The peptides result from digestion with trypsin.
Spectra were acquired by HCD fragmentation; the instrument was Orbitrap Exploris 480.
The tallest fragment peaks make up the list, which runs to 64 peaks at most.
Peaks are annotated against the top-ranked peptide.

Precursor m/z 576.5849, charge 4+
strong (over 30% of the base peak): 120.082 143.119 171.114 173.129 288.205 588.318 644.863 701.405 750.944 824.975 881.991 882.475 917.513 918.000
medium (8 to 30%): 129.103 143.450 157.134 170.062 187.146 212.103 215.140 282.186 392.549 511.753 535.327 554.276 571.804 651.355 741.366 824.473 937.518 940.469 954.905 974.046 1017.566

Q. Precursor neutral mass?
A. From (m/z − 1.00728) × 4 we get 2302.310 Da.

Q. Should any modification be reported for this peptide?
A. No, there is none to report.

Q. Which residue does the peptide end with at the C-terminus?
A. R, arginine.

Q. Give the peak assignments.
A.
mz,ion
120.082,immonium F
143.119,a2
171.114,b2
288.205,y2
392.549,y10^3
588.318,y10^2
644.863,y11^2
701.405,y12^2
750.944,y13^2
824.473,y14^2
824.975,b16-H2O^2
881.991,y15^2
917.513,y16^2
974.046,y17^2
1017.566,y18^2

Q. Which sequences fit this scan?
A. AVVSLADFVLIPTRPSPHDLR
Posterior probability: 90%